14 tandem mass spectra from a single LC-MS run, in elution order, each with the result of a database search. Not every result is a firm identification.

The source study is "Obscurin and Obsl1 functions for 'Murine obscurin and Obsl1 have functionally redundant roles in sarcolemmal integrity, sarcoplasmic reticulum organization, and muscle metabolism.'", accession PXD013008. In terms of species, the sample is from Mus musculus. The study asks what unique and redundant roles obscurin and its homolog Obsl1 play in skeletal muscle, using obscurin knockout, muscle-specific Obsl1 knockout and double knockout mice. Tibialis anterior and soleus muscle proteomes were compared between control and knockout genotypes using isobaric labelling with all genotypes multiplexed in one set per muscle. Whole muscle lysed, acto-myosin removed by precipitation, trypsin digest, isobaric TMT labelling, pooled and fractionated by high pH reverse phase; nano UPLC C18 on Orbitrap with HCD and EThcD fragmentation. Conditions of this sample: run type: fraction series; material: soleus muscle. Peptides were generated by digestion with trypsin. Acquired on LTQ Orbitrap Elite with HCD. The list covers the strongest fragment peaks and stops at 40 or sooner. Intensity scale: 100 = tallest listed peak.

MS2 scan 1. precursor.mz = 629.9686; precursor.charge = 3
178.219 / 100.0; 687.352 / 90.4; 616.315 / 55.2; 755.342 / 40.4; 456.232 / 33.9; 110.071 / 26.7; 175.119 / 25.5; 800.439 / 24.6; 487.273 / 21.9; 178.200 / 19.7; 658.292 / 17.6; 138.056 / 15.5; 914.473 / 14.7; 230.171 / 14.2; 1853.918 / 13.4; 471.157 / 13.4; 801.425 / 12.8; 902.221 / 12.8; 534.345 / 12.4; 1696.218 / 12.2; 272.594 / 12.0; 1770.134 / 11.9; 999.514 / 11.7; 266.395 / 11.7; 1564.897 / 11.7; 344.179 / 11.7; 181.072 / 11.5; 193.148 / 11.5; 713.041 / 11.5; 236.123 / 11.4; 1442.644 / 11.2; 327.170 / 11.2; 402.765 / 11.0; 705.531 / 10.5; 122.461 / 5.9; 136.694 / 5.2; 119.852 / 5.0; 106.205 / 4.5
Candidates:
  (tmt)-AADEALNAM(ox)PSN(deam)GSHR at M+1, probability 75%
Fragment ions: imm H = 110.071, y1 = 175.119, intact tag = 230.171, y4 = 456.232, b3 = 487.273, b4 = 616.315, y6 = 658.292, b5 = 687.352, y7 = 755.342, b6 = 800.439, b7 = 914.473

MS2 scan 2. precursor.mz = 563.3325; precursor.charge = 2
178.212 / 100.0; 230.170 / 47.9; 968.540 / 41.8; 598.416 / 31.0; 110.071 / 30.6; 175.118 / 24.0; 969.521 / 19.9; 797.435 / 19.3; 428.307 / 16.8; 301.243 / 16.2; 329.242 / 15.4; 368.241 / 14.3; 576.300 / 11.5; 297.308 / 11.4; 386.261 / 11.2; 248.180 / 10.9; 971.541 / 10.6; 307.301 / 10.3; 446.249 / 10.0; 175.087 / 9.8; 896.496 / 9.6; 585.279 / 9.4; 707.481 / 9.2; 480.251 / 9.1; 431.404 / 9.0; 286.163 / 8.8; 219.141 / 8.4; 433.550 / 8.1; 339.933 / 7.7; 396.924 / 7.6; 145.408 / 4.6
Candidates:
  (tmt)-VVLGHSER, probability 99%
Fragment ions: imm H = 110.071, y1 = 175.118, intact tag = 230.170, a1 = 301.243, b1 = 329.242, b5^2 = 368.241, b2 = 428.307, y5 = 585.279, b4 = 598.416, y7 = 797.435

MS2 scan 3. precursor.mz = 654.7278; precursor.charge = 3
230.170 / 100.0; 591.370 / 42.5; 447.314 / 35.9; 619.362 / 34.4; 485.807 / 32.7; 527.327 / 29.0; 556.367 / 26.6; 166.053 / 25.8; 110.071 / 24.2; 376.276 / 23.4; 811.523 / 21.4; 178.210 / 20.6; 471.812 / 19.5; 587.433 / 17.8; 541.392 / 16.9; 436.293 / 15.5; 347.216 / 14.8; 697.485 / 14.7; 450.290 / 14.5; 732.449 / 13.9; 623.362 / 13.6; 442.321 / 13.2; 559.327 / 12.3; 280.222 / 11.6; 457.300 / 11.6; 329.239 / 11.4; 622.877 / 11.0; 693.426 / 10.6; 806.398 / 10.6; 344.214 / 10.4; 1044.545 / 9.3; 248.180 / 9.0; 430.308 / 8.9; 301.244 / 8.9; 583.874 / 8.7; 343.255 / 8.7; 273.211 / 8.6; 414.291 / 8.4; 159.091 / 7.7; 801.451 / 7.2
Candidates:
  (tmt)-K(tmt)PNTAM(ox)LLGDAK(tmt), probability 99%
Fragment ions: intact tag = 230.170, y1 = 376.276, y2 = 447.314, b4^2 = 450.290, b5^2 = 485.807, b6^2 = 559.327, b1 = 587.433, y4 = 619.362, y5 = 732.449

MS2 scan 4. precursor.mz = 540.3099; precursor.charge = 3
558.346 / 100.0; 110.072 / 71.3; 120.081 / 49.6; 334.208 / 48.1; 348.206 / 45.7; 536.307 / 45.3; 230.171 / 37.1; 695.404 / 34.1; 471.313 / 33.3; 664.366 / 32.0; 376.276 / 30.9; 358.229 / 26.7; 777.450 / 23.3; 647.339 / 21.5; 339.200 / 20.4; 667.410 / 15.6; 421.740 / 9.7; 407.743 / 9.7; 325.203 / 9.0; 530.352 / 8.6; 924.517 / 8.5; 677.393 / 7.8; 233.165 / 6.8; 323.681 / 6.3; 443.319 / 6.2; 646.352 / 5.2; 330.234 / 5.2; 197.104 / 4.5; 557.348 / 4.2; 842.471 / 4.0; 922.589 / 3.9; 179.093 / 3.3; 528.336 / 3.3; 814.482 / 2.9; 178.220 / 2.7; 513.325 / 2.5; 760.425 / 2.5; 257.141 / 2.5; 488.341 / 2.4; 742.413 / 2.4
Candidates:
  (tmt)-QLSHFLQC(cam)K(tmt), probability 99%
Fragment ions: imm H = 110.072, imm F = 120.081, intact tag = 230.171, a1 = 330.234, b4-H2O^2 = 339.200, b4^2 = 348.206, b1 = 358.229, y1 = 376.276, b5^2 = 421.740, a2 = 443.319, b2 = 471.313, a3 = 530.352, y2 = 536.307, b3 = 558.346, y3-H2O = 646.352, y3-NH3 = 647.339, y3 = 664.366, a4 = 667.410, b4-H2O = 677.393, b4 = 695.404, y4-NH3 = 760.425, y4 = 777.450, a5 = 814.482, b5 = 842.471, y5 = 924.517

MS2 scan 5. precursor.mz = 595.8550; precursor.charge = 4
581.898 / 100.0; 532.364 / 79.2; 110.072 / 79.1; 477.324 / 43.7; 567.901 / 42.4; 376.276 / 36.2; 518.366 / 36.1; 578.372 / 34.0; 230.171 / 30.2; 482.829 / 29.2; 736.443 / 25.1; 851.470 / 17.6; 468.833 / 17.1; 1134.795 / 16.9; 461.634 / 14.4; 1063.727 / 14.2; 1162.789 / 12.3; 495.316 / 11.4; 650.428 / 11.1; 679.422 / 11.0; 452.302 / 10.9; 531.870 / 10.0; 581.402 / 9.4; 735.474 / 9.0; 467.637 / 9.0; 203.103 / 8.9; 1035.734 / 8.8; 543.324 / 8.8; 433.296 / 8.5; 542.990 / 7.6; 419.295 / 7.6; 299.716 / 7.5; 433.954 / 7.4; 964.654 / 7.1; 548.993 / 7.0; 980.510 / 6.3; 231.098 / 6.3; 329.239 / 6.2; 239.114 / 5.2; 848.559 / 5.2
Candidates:
  (tmt)-VLRPGLVVVHTEDGTTTK(tmt), probability 99%
Fragment ions: imm H = 110.072, internal TT = 203.103, intact tag = 230.171, internal TE = 231.098, internal HT = 239.114, b3^2 = 299.716, b1 = 329.239, y1 = 376.276, b6^2 = 433.296, b10^3 = 433.954, b11^3 = 467.637, y2 = 477.324, b7^2 = 482.829, b8^2 = 532.364, b13^3 = 548.993, y3 = 578.372, b3-NH3 = 581.402, b9^2 = 581.898, b10^2 = 650.428, y4 = 679.422, b5-NH3 = 735.474, y5 = 736.443, b6-NH3 = 848.559, y6 = 851.470, b7 = 964.654, y7 = 980.510, b8 = 1063.727, a9 = 1134.795, b9 = 1162.789

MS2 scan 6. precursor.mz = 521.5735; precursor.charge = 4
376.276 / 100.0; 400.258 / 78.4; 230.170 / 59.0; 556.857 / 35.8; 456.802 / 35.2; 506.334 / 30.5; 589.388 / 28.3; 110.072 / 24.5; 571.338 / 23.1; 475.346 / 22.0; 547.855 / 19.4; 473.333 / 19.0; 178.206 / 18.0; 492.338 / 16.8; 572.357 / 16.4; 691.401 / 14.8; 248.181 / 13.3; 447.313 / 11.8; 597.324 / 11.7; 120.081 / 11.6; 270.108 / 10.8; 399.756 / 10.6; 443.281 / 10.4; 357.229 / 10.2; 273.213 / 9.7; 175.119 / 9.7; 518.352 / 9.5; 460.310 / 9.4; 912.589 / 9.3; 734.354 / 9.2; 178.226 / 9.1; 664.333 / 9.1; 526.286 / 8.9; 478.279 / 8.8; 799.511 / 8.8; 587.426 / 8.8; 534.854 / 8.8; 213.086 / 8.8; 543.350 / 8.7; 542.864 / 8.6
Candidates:
  (tmt)-K(tmt)PDIVTPN(deam)GLNVK(tmt), probability 90%
Fragment ions: internal PD = 213.086, intact tag = 230.170, internal PN(deam)G = 270.108, y1 = 376.276, b3^2 = 400.258, b4^2 = 456.802, y2 = 475.346, b5^2 = 506.334, internal PDIVT = 526.286, b6-H2O^2 = 547.855, b6^2 = 556.857, y3-NH3 = 572.357, b1 = 587.426, y3 = 589.388, b9^2 = 691.401, b3 = 799.511, b4 = 912.589

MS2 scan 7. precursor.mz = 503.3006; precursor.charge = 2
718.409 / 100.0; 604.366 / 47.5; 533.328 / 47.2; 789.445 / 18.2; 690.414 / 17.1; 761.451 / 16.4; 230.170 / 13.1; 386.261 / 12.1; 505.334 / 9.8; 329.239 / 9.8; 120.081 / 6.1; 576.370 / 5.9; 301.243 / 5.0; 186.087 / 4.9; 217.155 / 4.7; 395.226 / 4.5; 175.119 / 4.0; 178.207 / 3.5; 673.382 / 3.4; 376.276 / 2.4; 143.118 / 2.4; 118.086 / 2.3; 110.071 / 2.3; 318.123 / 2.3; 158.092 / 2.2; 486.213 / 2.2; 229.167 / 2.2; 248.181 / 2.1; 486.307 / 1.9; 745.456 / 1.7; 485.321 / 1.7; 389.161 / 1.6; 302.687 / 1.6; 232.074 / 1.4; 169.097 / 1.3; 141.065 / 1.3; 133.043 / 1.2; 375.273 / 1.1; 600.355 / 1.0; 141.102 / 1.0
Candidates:
  (tmt)-VGFANAVV, probability 99%
Fragment ions: y1 = 118.086, imm F = 120.081, internal AN-CO = 158.092, internal AN = 186.087, y2 = 217.155, intact tag = 230.170, a1 = 301.243, b1 = 329.239, b2 = 386.261, a3 = 505.334, b3 = 533.328, a4 = 576.370, b4 = 604.366, a5 = 690.414, b5 = 718.409, a6 = 761.451, b6 = 789.445

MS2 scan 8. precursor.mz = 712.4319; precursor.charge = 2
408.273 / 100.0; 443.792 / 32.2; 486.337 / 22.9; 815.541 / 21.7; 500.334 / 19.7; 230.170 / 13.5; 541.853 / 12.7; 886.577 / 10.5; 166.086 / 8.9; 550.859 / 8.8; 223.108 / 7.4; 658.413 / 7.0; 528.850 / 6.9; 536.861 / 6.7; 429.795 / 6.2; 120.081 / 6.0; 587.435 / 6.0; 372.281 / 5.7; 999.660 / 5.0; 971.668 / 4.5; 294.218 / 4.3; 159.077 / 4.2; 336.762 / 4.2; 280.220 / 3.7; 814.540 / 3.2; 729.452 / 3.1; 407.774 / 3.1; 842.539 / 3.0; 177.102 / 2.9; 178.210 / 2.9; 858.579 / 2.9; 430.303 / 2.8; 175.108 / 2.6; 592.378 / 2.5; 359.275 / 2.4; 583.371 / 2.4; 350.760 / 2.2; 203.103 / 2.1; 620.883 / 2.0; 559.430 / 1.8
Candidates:
  (tmt)-K(tmt)LDALTTGF, probability 99%
Fragment ions: imm F = 120.081, y1 = 166.086, y2 = 223.108, intact tag = 230.170, b4^2 = 443.792, b5^2 = 500.334, b6-H2O^2 = 541.853, b6^2 = 550.859, a1 = 559.430, b7-H2O^2 = 592.378, b8-H2O^2 = 620.883, b3 = 815.541, a4 = 858.579, b4 = 886.577, a5 = 971.668, b5 = 999.660

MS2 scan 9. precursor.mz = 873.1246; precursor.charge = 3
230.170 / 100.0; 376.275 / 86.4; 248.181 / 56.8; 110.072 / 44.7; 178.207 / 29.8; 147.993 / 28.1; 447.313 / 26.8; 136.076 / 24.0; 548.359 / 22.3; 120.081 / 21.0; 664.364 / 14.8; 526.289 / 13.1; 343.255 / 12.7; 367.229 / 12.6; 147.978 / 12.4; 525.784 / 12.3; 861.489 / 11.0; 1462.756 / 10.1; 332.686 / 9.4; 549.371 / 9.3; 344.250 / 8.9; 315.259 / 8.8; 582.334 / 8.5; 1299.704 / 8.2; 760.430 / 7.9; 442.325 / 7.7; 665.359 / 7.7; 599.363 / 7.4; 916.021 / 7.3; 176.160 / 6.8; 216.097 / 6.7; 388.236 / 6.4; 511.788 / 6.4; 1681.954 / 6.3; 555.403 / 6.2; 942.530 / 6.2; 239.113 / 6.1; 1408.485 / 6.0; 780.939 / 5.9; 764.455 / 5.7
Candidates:
  (tmt)-RYDLLC(cam)LYYHEPVSSDK(tmt) at M+1, probability 75%
Fragment ions: imm H = 110.072, imm Y = 136.076, intact tag = 230.170, b3^2 = 332.686, y1 = 376.275, b6^2 = 525.784, b6^2 M+1 = 526.289, b7^2 = 582.334, b3 = 664.364, y4 = 665.359, b4-NH3 = 760.430, y6 = 861.489

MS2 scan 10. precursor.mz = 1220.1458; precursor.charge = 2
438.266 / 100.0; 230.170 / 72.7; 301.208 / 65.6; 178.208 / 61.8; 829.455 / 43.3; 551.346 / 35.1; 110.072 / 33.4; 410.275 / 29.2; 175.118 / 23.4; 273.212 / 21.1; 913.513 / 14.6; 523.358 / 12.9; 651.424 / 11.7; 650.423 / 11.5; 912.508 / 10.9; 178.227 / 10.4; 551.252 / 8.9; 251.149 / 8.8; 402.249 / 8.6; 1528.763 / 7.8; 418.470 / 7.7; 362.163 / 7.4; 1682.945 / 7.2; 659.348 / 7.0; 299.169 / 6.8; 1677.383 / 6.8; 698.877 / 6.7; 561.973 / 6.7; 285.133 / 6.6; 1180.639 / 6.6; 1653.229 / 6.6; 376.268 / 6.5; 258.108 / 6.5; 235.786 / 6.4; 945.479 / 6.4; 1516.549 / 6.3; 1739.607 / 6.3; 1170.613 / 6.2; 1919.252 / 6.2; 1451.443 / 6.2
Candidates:
  (tmt)-AHLVFDFHQAVDGLQEVQR at M+1, probability 99%
Fragment ions: imm H = 110.072, y1 = 175.118, intact tag = 230.170, internal HL = 251.149, internal QE = 258.108, a1 = 273.212, internal FH = 285.133, internal QAV = 299.169, b1 = 301.208, y3 = 402.249, a2 = 410.275, b2 = 438.266, a3 = 523.358, b3 = 551.346, b4 = 650.423, b4 M+1 = 651.424, y5 = 659.348, y7 = 829.455, b6 = 912.508, b6 M+1 = 913.513, b15-H2O^2 = 945.479

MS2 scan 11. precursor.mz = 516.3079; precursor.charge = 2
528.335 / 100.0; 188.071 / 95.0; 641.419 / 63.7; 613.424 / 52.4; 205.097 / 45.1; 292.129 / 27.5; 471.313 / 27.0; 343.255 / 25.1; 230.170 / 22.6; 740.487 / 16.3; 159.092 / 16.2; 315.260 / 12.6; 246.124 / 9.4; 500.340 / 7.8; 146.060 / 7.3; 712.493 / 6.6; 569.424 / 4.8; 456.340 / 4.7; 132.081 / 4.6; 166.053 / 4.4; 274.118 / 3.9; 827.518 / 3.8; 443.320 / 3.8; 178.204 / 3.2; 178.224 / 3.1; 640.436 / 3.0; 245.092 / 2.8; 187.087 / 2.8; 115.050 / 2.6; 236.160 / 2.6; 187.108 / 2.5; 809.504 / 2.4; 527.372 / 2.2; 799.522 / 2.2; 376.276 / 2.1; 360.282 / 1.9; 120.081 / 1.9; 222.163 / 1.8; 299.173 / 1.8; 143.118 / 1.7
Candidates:
  (tmt)-LQGIVSW, probability 65%
  (tmt)-LQGLVSW, probability 15%
  (tmt)-IQGIVSW, probability 15%
These differ only by I and L, which have the same mass.
Fragment ions (best match): imm W = 159.092, y1-H2O = 187.087, internal VS = 187.108, y1 = 205.097, intact tag = 230.170, y2-H2O = 274.118, y2 = 292.129, internal QGI = 299.173, a1 = 315.260, b1 = 343.255, a2 = 443.320, b2 = 471.313, a3 = 500.340, b3 = 528.335, a4 = 613.424, b4 = 641.419, a5 = 712.493, b5 = 740.487, a6 = 799.522, b6-H2O = 809.504, b6 = 827.518

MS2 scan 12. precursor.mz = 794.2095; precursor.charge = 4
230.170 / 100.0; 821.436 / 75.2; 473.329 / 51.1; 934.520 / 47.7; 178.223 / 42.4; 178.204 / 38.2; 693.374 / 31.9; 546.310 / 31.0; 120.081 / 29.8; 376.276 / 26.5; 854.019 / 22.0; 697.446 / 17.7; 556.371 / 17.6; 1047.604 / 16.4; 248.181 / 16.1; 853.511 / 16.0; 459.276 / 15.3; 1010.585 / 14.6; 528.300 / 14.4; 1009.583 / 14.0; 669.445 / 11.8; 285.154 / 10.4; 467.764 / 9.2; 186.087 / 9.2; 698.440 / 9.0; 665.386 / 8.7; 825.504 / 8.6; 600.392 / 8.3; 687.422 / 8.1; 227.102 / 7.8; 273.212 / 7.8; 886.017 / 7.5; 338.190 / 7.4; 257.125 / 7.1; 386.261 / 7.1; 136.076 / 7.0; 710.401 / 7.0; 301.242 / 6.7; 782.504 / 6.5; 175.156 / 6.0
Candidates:
  (tmt)-TQSFQLIVQGAPELK(tmt)PNEIM(ox)PK(tmt) at M+2, probability 85%
Fragment ions: imm F = 120.081, internal QG = 186.087, internal PE = 227.102, intact tag = 230.170, internal QGA = 257.125, internal VQG = 285.154, y1 = 376.276, b2 = 459.276, y2 = 473.329, b3-H2O = 528.300, b3 = 546.310, internal ELK(tmt) = 600.392, a4 = 665.386, b4 = 693.374, internal PELK(tmt) = 697.446, b5 = 821.436, b6 = 934.520, y7-CH4SO = 1009.583, y7-CH4SO M+1 = 1010.585, b7 = 1047.604

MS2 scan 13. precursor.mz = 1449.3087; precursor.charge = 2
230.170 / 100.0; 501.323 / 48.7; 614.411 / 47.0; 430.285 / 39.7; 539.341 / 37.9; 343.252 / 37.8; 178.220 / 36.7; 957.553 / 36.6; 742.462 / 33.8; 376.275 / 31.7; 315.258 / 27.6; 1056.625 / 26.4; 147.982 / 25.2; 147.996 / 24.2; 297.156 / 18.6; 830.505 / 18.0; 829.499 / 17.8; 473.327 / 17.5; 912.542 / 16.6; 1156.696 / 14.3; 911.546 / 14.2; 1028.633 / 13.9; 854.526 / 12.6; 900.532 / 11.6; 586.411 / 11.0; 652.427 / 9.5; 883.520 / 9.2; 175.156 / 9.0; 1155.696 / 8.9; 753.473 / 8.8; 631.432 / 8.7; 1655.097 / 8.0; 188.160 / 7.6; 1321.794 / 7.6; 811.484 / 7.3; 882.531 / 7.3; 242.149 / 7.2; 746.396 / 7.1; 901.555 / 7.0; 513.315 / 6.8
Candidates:
  (tmt)-ISALQSAGVVVSM(ox)SPAQ(deam)LGTTIYK(tmt) at M+1, probability 80%
  (tmt)-ISALQSAGVVVSM(ox)SPAQLGTTIYK(tmt) at M+2, probability 10%
A deamidated peptide is hard to tell from a heavier isotope of the unmodified one.
Fragment ions (best match): intact tag = 230.170, internal LQ = 242.149, a1 = 315.258, b1 = 343.252, y1 = 376.275, b2 = 430.285, a3 = 473.327, b3 = 501.323, y2 = 539.341, a4 = 586.411, b4 = 614.411, y3 = 652.427, b5 = 742.462, y4 = 753.473, b6-H2O = 811.484, b6 = 829.499, b6 M+1 = 830.505, y5 = 854.526, b7-H2O = 882.531, b7-NH3 = 883.520, b7 = 900.532, y6 = 911.546, y6 M+1 = 912.542, b8 = 957.553, a9 = 1028.633, b9 = 1056.625, b10 = 1155.696, b10 M+1 = 1156.696

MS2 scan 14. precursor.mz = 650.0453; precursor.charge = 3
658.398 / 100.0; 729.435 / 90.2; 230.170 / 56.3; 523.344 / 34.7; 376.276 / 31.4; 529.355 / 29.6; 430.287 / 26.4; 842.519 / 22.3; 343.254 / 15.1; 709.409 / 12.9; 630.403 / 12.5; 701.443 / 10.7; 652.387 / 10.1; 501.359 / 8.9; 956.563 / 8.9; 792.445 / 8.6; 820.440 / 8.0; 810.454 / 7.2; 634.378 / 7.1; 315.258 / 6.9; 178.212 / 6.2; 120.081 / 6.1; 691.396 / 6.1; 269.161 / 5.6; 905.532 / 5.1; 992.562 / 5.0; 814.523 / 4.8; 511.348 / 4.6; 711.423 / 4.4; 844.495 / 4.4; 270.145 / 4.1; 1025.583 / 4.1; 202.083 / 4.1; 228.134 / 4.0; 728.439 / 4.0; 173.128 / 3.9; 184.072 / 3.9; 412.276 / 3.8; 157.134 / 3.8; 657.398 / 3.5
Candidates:
  (tmt)-LSVEALNSLT(-h2o)GEFK(tmt), probability 65%
  (tmt)-LSVEALNS(-h2o)LTGEFK(tmt), probability 15%
These differ only in where the modification sits.
Fragment ions (best match): imm F = 120.081, internal NS-H2O = 184.072, internal NS = 202.083, internal LN = 228.134, intact tag = 230.170, a1 = 315.258, b1 = 343.254, y1 = 376.276, b2-H2O = 412.276, b2 = 430.287, a3 = 501.359, b3-H2O = 511.348, y2 = 523.344, b3 = 529.355, a4 = 630.403, y3-H2O = 634.378, y3 = 652.387, b4 = 658.398, y4-H2O = 691.396, a5 = 701.443, y4 = 709.409, b5-H2O = 711.423, b5 = 729.435, y5 = 792.445, a6 = 814.523, b6 = 842.519, y6 = 905.532, b7 = 956.563, y7 = 992.562, b8-H2O = 1025.583